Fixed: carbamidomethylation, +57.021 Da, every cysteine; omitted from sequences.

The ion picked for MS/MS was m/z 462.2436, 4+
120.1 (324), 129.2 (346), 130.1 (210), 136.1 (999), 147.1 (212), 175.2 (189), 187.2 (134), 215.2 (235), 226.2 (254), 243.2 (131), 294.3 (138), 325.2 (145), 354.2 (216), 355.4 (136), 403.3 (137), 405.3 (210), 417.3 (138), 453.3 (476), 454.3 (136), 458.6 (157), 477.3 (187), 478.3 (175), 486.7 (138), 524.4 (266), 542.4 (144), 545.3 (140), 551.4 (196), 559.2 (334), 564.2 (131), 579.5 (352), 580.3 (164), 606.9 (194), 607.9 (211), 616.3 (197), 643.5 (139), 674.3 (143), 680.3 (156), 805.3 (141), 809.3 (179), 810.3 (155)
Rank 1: KPQVYEEYVRPYFK
Certainty: confident, 99%
Modifications: none
Molecular formula: C89H128N20O23
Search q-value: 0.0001
Organism: Drosophila melanogaster
Precursor neutral mass: 1844.945 Da
Order taken from the database: K1-P2, Y5-E6, Y8-F13
Interpreted peaks:
  120.1 F immonium
  129.2 y1-18
  136.1 Y immonium
  147.1 y1
  226.2 b2
  354.2 b3
  453.3 b4
  454.3 b4 isotope
  486.7 y7^2
  542.4 y8-18^2
  551.4 y8^2
  606.9 y9-18^2
  616.3 b5 or y9^2

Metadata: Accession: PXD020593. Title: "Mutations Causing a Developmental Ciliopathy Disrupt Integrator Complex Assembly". Species in the dataset: Drosophila melanogaster and Homo sapiens. Conditions of this sample: strain: S2. Protease: trypsin. The instrument in this experiment was Orbitrap Fusion. Fragment m/z values are accurate only to about 0.5.